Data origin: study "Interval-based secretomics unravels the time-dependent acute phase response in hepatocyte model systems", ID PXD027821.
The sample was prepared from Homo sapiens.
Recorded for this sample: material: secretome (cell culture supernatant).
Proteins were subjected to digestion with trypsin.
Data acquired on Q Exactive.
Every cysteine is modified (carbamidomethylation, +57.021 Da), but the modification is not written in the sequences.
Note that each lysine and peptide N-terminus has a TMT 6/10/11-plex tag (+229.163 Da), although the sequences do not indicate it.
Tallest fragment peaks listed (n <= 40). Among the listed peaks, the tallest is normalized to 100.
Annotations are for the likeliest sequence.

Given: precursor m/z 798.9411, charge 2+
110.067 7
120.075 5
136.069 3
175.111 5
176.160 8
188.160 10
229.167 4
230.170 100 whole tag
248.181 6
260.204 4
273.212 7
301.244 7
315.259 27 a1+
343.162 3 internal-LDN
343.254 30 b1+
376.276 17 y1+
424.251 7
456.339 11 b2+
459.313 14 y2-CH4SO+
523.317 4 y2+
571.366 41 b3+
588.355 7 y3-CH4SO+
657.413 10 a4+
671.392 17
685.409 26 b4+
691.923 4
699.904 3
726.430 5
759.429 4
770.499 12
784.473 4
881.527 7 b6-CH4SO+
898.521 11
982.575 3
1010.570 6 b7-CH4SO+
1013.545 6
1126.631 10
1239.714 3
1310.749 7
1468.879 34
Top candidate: ILDNLM[Oxidation]EM[Oxidation]K
Reliability: 0.99
Modifications: oxidation on M6 and oxidation on M8 | Elemental formula: C63[13C]8H123N13[15N]2O21S2 | Calculated monoisotopic mass: 1595.8668 Da | Error: +0.5 ppm | Share of listed intensity explained: 61% | Backbone bonds with an ion: 6 of 8 | From protein: Sec1 family domain-containing protein 1 (SCFD1, Q8WVM8) | Measured neutral mass: 1595.868 Da